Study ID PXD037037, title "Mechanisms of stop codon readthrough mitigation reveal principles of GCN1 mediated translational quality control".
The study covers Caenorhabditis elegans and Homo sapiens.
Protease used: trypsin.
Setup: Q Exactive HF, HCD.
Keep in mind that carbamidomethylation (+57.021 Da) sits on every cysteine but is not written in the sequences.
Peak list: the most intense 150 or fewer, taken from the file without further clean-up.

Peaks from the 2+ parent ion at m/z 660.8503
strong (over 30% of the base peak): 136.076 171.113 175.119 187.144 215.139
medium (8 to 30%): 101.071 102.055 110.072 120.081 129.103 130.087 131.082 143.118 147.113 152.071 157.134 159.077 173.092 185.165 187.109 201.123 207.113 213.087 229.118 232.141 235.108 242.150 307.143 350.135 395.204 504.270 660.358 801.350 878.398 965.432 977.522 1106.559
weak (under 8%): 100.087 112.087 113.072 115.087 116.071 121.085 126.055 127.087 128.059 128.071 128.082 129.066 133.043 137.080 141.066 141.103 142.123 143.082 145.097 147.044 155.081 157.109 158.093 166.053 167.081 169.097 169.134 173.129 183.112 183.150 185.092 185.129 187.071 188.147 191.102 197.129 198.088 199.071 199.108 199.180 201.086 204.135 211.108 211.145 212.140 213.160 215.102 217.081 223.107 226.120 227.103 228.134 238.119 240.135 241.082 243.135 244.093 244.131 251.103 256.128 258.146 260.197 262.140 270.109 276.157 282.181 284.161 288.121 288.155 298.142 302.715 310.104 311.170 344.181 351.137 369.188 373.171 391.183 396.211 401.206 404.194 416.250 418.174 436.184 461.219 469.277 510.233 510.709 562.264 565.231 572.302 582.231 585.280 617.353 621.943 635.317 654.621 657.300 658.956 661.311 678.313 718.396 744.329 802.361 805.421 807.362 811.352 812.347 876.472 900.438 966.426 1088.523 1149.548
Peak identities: 147.11 y1 +K, 262.14 y2 +D, 391.18 y3 +E, 504.27 y4 +I, 617.35 y5 +I, 718.40 y6 +T, 805.42 y7 +S, 876.47 y8 +A, 977.52 y9 +T, 1106.56 y10 +E, 215.14 b2 +TI, 344.18 b3 +E, 129.10 y1-H2O, 130.09 y1-NH3, 244.13 y2-H2O, 373.17 y3-H2O, 197.13 b2-H2O, 585.28 b6-H2O, 187.14 a2, 102.06 imm E, 188.15 a2 13C
Interpretation: TIETASTIIEDK (99%)
Calculated monoisotopic mass: 1319.6820 Da | Share of listed intensity explained: 24% | Backbone bonds with an ion: 10 of 11 | Source protein: Histidine phosphatase family protein (CELE_Y18H1A.4, Q9BL94) | Protein positions: 72-83 | Organism: Caenorhabditis elegans | Measured neutral mass: 1319.686 Da
Probable second peptide in the scan: VAALSAELEECK, charge 2, m/z 660.33; its peaks: 171.11 b2, 242.15 b3, 307.14 y2, 436.18 y3, 565.23 y4, 678.31 y5, 807.36 y6, 878.40 y7, 965.43 y8, 1149.55 y10